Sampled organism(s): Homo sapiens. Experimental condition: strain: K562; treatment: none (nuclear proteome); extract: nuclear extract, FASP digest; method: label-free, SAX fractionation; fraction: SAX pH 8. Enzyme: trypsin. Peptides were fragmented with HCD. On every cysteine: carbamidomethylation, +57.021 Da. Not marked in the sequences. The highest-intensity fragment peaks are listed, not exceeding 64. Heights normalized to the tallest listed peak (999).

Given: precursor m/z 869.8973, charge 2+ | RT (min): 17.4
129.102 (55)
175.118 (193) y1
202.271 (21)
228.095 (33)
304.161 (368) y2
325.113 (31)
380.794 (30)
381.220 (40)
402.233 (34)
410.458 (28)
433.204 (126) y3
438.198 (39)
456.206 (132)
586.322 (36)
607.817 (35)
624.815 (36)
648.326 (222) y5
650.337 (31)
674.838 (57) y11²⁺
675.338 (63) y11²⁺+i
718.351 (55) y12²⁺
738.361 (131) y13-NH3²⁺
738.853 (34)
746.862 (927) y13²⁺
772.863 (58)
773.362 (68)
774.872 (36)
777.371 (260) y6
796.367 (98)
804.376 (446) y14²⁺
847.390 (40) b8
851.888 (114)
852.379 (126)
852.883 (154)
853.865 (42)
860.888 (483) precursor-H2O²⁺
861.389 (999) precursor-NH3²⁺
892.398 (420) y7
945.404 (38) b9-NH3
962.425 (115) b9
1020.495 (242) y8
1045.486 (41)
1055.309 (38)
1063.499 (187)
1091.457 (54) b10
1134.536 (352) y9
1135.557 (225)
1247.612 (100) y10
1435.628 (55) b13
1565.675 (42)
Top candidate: MN[Deamidated]GSTLNKDESKEER
Conf.: 99%
Could also be: none
Theoretical neutral mass: 1737.7839 Da | Precursor error: -2.2 ppm | Intensity explained: 76% | From protein: Ubiquitin carboxyl-terminal hydrolase 48 (USP48, Q86UV5) | Protein positions: 624-638 | Measured neutral mass: 1737.780 Da